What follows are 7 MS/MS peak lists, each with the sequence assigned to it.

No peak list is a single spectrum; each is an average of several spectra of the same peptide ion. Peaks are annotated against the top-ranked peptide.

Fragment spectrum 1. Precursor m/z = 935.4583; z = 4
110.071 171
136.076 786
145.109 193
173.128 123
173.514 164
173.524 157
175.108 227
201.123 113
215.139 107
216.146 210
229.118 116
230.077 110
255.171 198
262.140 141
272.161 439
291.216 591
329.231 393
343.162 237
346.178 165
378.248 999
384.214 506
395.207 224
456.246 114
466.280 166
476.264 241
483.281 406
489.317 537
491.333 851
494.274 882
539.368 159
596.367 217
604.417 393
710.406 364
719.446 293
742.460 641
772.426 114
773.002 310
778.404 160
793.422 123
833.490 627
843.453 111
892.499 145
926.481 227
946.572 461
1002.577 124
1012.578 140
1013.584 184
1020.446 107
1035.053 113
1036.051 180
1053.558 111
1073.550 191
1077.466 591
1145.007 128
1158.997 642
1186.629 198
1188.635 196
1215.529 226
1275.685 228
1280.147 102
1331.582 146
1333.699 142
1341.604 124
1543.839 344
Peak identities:
mz,ion
291.216,y(1)
378.248,y(2)
491.333,y(3)
604.417,y(4)
719.446,y(5)
833.490,y(6)
946.572,y(7)
395.207,b(2)
494.274,b(3)
1020.446,b(16)²⁺
1077.466,b(17)²⁺
1158.997,b(18)²⁺
1035.053,y(16)-NH3²⁺
476.264,b(3)-H2O
1331.582,b(21)-H2O²⁺
466.280,a(3)
173.128,int. SI-CO
201.123,int. SI
229.118,int. DI
230.077,int. ND
343.162,int. LND
456.246,int. ILND
136.076,imm Y
145.109,whole tag
Putative peptide: [+144.1021]-YSVPTQEDEEESDTRENYIYSILNDIISK[+144.1021]
Match confidence: fairly confident
Could also be: none found
Molecular formula: C157[13C]6H252N38[15N]2O60

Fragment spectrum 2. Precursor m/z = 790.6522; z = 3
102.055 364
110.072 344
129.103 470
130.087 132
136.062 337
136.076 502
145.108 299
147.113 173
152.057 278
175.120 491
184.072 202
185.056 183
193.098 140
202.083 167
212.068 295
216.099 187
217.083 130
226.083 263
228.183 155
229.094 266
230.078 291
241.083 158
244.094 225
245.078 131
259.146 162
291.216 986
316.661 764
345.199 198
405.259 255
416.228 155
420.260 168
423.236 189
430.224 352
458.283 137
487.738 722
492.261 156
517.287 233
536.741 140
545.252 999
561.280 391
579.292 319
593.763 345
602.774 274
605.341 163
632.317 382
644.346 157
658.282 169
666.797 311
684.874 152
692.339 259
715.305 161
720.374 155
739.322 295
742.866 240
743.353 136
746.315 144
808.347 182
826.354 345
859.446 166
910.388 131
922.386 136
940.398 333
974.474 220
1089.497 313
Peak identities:
mz,ion
175.120,y(1)
423.236,y(3)
517.287,b(3)
259.146,b(3)²⁺
632.317,b(4)
316.661,b(4)²⁺
859.446,b(6)
430.224,b(6)²⁺
974.474,b(7)
487.738,b(7)²⁺
1089.497,b(8)
545.252,b(8)²⁺
666.797,b(10)²⁺
492.261,y(4)-H3PO4
579.292,y(5)-H3PO4
739.322,y(6)-H3PO4
826.354,y(7)-H3PO4
940.398,y(8)-H3PO4
536.741,b(8)-NH3²⁺
593.763,b(9)-NH3²⁺
658.282,b(10)-NH3²⁺
715.305,b(11)-NH3²⁺
184.072,int. NS-H2O
202.083,int. NS
216.099,int. NE-CO
226.083,int. NE-H2O
230.078,int. ND
244.094,int. NE
102.055,imm E
145.108,whole tag
Putative peptide: [+144.1021]-TRDDLNDDNENSC[+57.0215]SS[+79.9663]FTR
Match confidence: fairly confident
Could also be: [+144.1021]-TRDDLNDDNENSC[+57.0215]SSFT[+79.9663]R - doubtful; [+144.1021]-TRDDLNDDNENSC[+57.0215]S[+79.9663]SFTR - doubtful
The doubt is over which residue is modified.
Molecular formula: C86[13C]3H141N29[15N]O42PS

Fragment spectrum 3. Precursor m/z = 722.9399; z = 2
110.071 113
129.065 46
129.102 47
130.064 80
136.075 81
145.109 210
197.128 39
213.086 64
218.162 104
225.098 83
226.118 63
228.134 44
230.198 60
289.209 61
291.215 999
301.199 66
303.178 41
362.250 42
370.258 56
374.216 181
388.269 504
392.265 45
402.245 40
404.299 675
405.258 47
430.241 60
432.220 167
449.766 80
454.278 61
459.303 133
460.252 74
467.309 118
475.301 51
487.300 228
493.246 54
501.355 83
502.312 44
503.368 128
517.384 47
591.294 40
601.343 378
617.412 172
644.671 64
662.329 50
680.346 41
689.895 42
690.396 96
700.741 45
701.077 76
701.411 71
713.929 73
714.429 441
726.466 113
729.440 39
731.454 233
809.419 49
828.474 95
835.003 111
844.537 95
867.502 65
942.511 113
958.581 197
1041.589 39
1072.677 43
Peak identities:
mz,ion
291.215,y(1)
404.299,y(2)
503.368,y(3)
617.412,y(4)
731.454,y(5)
844.537,y(6)
958.581,y(7)
374.216,b(2)
487.300,b(3)
601.343,b(4)
714.429,b(5)
828.474,b(6)
942.511,b(7)
1041.589,b(8)
218.162,a(1)
459.303,a(3)
713.929,precursor-H2O²⁺
228.134,int. IN
145.109,whole tag
Putative peptide: [+144.1021]-TQINLNNVLK[+144.1021]
Match confidence: confident
Could also be: none found
Molecular formula: C58[13C]6H113N17[15N]2O18

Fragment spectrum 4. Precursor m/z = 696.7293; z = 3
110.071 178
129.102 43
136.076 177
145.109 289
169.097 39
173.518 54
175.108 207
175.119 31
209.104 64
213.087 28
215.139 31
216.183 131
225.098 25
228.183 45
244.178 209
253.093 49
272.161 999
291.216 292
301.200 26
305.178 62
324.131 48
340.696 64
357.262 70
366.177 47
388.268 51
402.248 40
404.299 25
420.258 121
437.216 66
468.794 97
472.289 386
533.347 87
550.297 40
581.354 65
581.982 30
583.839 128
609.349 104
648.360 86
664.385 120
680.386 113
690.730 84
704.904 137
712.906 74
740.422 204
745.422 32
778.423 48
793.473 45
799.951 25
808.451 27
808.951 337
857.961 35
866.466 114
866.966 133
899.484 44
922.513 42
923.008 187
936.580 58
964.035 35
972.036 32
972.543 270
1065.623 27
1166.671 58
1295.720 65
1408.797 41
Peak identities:
mz,ion
291.216,y(1)
420.258,y(2)
533.347,y(3)
664.385,y(4)
936.580,y(5)
468.794,y(5)²⁺
1065.623,y(6)
1166.671,y(7)
583.839,y(7)²⁺
1295.720,y(8)
648.360,y(8)²⁺
1408.797,y(9)
704.904,y(9)²⁺
740.422,y(10)²⁺
808.951,y(11)²⁺
866.466,y(12)²⁺
923.008,y(13)²⁺
244.178,b(1)
357.262,b(2)
472.289,b(3)
609.349,b(4)
305.178,b(4)²⁺
680.386,b(5)
340.696,b(5)²⁺
793.473,b(6)
922.513,b(7)
712.906,b(10)²⁺
778.423,b(11)²⁺
899.484,b(13)²⁺
402.248,y(2)-H2O
799.951,y(11)-H2O²⁺
216.183,a(1)
581.354,a(4)
690.730,precursor-H2O³⁺
209.104,int. HA
225.098,int. DH-CO
253.093,int. DH
324.131,int. DHA
366.177,int. IDH
437.216,int. IDHA
110.071,imm H
145.109,whole tag
866.966,y(12)²⁺ isotope
Putative peptide: [+144.1021]-VIDHAIETEK[+144.1021]MIEK[+144.1021]
Match confidence: confident
Could also be: none found
Molecular formula: C84[13C]9H158N21[15N]3O27S

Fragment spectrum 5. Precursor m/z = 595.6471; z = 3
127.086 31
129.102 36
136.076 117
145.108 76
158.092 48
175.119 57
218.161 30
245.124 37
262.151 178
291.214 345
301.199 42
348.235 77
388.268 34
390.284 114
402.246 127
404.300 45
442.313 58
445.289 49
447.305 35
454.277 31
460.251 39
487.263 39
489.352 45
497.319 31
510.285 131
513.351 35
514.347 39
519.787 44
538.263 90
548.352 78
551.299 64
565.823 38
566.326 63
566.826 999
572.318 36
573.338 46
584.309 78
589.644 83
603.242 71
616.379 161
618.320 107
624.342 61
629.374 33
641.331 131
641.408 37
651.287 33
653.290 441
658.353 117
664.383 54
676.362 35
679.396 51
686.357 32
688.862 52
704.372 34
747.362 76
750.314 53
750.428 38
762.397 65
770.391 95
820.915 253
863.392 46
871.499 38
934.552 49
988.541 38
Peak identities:
mz,ion
175.119,y(1)
262.151,y(2)
618.320,y(5)
747.362,y(6)
510.285,y(7)²⁺
566.826,y(8)²⁺
624.342,y(9)²⁺
688.862,y(10)²⁺
770.391,y(11)²⁺
538.263,b(3)
653.290,b(4)
519.787,b(6)²⁺
584.309,b(7)²⁺
641.331,b(8)²⁺
762.397,b(10)²⁺
158.092,y(1)-NH3
245.124,y(2)-NH3
218.161,a(1)
589.644,precursor-H2O³⁺
402.246,int. K[+144.1021]E
629.374,int. IK[+144.1021]EN
136.076,imm Y
145.108,whole tag
Putative peptide: [+144.1021]-TYEDIK[+144.1021]ENLESR
Match confidence: confident
Could also be: none found
Molecular formula: C71[13C]6H125N19[15N]2O27

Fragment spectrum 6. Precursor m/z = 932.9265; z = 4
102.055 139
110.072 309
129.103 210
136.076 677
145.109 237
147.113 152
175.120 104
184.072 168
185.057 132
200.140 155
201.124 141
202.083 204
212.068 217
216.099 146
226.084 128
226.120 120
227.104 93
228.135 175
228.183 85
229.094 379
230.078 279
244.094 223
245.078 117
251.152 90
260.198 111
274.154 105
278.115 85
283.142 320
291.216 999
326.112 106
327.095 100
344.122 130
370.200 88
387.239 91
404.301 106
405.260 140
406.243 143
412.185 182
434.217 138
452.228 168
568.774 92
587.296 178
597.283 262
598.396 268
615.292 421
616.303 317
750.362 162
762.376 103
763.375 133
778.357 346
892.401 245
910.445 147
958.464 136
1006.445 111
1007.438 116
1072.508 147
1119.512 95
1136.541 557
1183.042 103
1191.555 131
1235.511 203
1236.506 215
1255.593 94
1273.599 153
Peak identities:
mz,ion
291.216,y(1)
406.243,y(2)
763.375,y(5)
910.445,y(6)
1136.541,y(8)
568.774,y(8)²⁺
1273.599,y(9)
762.376,y(11)²⁺
452.228,b(3)
615.292,b(4)
778.357,b(5)
892.401,b(6)
1006.445,b(7)
1235.511,b(9)
1119.512,y(8)-NH3
1255.593,y(9)-H2O
434.217,b(3)-H2O
597.283,b(4)-H2O
587.296,a(4)
750.362,a(5)
184.072,int. SN-H2O
200.140,int. NI-CO
201.124,int. IS
202.083,int. SN
216.099,int. NE-CO
226.084,int. NE-H2O
227.104,int. PE
228.135,int. NI
229.094,int. NN
230.078,int. ND
244.094,int. NE
245.078,int. ED
251.152,int. IH
278.115,int. YN
344.122,int. NND
102.055,imm E
110.072,imm H
136.076,imm Y
145.109,whole tag
616.303,b(4) isotope
1007.438,b(7) isotope
1236.506,b(9) isotope
Putative peptide: [+144.1021]-YGSYYNNNDISNSNNNNIHLHPEFNNEDK[+144.1021]
Match confidence: fairly confident
Could also be: none found
Molecular formula: C154[13C]6H230N46[15N]2O56

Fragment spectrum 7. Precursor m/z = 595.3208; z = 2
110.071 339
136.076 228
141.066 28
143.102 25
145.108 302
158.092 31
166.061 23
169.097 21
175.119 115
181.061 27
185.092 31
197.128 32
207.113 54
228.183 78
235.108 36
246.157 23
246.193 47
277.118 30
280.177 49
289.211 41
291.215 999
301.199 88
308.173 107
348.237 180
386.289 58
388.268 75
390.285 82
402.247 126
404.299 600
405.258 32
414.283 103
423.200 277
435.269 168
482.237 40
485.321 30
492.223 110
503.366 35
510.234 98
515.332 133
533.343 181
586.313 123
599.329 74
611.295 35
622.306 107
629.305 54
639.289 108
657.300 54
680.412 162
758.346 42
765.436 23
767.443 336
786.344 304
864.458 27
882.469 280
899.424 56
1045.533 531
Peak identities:
mz,ion
291.215,y(1)
404.299,y(2)
533.343,y(3)
680.412,y(4)
767.443,y(5)
882.469,y(6)
308.173,b(1)
423.200,b(2)
510.234,b(3)
657.300,b(4)
786.344,b(5)
899.424,b(6)
386.289,y(2)-H2O
515.332,y(3)-H2O
864.458,y(6)-H2O
492.223,b(3)-H2O
639.289,b(4)-H2O
280.177,a(1)
482.237,a(3)
629.305,a(4)
758.346,a(5)
586.313,precursor-H2O²⁺
207.113,int. SF-CO
235.108,int. SF
277.118,int. FE
136.076,imm Y
145.108,whole tag
Putative peptide: [+144.1021]-YDSFEIK[+144.1021]
Match confidence: confident
Could also be: none found
Molecular formula: C50[13C]6H84N10[15N]2O16

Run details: In terms of species, the sample is from Plasmodium falciparum. Dissociation method: HCD.